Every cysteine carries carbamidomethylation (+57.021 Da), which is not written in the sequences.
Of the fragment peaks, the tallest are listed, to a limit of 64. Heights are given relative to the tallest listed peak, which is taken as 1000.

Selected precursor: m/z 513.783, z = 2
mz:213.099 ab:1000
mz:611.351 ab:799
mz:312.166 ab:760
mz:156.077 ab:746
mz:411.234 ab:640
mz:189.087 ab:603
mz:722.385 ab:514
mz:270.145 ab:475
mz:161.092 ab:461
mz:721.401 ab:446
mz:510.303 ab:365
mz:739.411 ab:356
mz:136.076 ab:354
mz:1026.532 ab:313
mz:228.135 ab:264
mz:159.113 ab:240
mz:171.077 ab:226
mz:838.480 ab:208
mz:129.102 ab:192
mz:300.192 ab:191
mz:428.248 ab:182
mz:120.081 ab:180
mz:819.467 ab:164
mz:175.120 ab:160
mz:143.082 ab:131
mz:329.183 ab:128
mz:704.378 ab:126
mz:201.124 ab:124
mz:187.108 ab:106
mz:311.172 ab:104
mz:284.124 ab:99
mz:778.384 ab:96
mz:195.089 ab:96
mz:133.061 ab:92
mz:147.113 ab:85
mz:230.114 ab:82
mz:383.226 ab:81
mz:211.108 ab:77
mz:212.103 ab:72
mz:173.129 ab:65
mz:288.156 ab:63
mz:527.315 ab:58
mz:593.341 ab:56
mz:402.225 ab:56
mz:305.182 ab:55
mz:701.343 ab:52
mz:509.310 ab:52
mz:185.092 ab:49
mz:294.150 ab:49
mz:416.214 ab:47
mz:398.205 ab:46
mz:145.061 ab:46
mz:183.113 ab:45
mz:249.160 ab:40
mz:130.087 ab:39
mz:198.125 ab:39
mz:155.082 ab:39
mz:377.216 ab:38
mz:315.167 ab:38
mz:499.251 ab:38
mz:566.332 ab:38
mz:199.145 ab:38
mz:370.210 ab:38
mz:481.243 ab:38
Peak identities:
y1	156.077
y2	213.099
y3	312.166
y4	411.234
y5	510.303
y6	611.351
y7	739.411
y7++	370.210
y8	838.480
b2	189.087
b3	288.156
b4	416.214
y2-H2O	195.089
y6-H2O	593.341
y7-H2O	721.401
y7-NH3	722.385
b2-H2O	171.077
b3-H2O	270.145
b4-H2O	398.205
b5-H2O	499.251
a2	161.092
int SV-CO	159.113
int TV-CO	173.129
int TV-H2O	183.113
int SV	187.108
int VV	199.145
int TV	201.124
int QT-H2O	212.103
int VQ	228.135
int QT	230.114
int TVV	300.192
int VQT-H2O	311.172
int SVQ	315.167
int VQT	329.183
int VQTV	428.248
Best match: TSVQTVVVGH
Chance of being right: 0.99
Competing matches: none found
Monoisotopic mass: 1025.5506 Da
Cleavages seen: 8 of 9
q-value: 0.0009
Taxon: Homo sapiens
Termini: one end was not made by the enzyme
Order not shown by the fragments: T1-S2

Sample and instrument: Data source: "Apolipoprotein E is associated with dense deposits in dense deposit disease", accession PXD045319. The biological source of the sample is Homo sapiens. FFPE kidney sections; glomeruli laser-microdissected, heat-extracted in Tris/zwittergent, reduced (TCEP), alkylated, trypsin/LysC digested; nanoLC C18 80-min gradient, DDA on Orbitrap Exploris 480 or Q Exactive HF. Conditions of this sample: material: laser-microdissected glomeruli (FFPE kidney biopsy). Proteins were proteolysed with trypsin.